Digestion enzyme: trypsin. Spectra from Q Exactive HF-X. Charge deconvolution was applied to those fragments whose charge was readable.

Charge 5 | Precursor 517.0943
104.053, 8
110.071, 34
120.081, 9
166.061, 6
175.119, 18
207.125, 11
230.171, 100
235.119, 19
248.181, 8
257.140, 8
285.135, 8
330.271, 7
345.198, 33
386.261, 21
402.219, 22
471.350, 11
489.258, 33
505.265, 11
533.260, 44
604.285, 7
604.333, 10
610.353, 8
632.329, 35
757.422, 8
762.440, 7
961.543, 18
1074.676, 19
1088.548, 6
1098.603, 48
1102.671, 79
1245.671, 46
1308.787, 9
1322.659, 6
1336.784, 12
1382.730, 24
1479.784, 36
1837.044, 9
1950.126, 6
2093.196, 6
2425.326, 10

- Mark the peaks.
  175.119 y(1) | 489.258 y(3) | 604.285 y(4) | 961.543 y(5) | 1098.603 y(6) | 1245.671 y(7) | 1382.730 y(8) | 1479.784 y(9) | 1837.044 y(10) | 1950.126 y(11) | 345.198 b(1) | 402.219 b(2) | 533.260 b(3) | 632.329 b(4) | 1102.671 b(6) | 1336.784 b(8) | 2093.196 b(12) | 505.265 a(3) | 604.333 a(4) | 1074.676 a(6) | 1308.787 a(8) | 207.125 internal-PH-CO | 235.119 internal-PH | 257.140 internal-HF-CO | 285.135 internal-HF | 471.350 internal-LK[+229.1629] | 610.353 internal-HK[+229.1629]D | 757.422 internal-FHK[+229.1629]D | 104.053 imm(M) | 110.071 imm(H) | 120.081 imm(F) | 230.171 intact tag

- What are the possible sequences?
  1) [+229.1629]-N[+0.9840]GMVLK[+229.1629]PHFHK[+229.1629]DWQR (confidence 99%)

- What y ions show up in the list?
  y1, y3, y4, y5, y6, y7, y8, y9, y10 and y11.

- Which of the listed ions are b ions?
  b1, b2, b3, b4, b6, b8 and b12.